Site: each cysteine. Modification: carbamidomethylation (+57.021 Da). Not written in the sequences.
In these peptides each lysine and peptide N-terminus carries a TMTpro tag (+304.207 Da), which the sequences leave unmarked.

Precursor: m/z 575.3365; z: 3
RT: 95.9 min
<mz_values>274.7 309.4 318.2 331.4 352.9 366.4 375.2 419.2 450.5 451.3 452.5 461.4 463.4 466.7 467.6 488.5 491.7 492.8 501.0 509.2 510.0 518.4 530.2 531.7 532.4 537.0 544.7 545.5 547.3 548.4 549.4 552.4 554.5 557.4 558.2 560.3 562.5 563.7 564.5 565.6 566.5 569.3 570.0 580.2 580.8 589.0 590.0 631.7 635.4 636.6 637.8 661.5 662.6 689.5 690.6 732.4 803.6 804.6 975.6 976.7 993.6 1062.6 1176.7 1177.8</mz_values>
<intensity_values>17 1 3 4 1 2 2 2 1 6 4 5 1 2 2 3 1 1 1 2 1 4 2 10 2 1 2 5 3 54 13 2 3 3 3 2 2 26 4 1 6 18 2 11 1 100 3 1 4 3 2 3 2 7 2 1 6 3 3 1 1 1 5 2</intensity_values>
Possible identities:
  VSGISFPTTELLR, probability 50%
  LEDMRGGPIK, probability 10%
  something else, probability 40%
Assigned peaks, taking the likeliest candidate:
- 589.0: y10++
- 548.4: b3
- 569.3: p-H2O+++
- 274.7: b3++
- 549.4: b3 iso1
- 580.2: y10-H2O++ or y10-NH3++
- 661.5: b4
- 547.3: b8++

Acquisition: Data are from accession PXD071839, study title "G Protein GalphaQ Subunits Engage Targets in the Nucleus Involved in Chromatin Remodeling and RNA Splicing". The sample analysed here came from Homo sapiens. Experimental condition: strain: HEK293A; material: cells; extract: streptavidin pulldown of biotinylated proteins; multiplexed conditions: Galphaq(Q209L)-TurboID, Galphaq(wild type)-TurboID, TurboID-CaaX control. Digestion was done with trypsin. The spectra come from Orbitrap Fusion, and fragmentation was by CID. Low-resolution MS/MS; allow 0.5 m/z on fragment masses.